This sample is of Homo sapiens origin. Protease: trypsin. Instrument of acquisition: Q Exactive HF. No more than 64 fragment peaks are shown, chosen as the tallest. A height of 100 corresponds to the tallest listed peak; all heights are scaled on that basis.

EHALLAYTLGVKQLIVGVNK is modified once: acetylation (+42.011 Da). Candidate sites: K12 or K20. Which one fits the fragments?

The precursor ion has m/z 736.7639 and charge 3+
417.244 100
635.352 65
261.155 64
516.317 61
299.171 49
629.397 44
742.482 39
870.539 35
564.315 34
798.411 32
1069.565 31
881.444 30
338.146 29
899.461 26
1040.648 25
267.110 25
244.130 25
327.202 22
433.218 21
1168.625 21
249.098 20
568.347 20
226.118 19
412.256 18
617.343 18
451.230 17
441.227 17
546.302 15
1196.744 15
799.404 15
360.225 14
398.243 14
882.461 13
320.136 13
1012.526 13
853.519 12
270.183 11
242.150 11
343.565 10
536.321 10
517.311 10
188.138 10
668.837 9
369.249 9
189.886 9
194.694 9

The modification lies on K12, hence EHALLAYTLGVK(ac)QLIVGVNK. K12 fits y2+ at 261.155, y4+ at 417.244 and y5+ at 516.317; the alternative, K20, fails to.

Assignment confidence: 99%
Ions assigned: 226.118 b4++, 242.150 internal QL, 244.130 y2-NH3+, 249.098 b2-H2O+, 261.155 y2+, 267.110 b2+, 270.183 internal VK(ac), 299.171 internal K(ac)Q, 320.136 b3-H2O+, 327.202 internal GVK(ac), 338.146 b3+, 360.225 y3+, 369.249 internal ALLA, 398.243 internal VK(ac)Q, 412.256 internal K(ac)QL, 417.244 y4+, 433.218 b4-H2O+, 441.227 b8-H2O++, 451.230 b4+, 516.317 y5+, 536.321 a5+, 546.302 b5-H2O+, 564.315 b5+, 617.343 b6-H2O+, 629.397 y6+, 635.352 b6+, 742.482 y7+, 798.411 b7+, 853.519 y8-NH3+, 870.539 y8+, 881.444 b8-H2O+, 899.461 b8+, 1040.648 y9+, 1069.565 b10+, 1168.625 b11+, 1196.744 y11+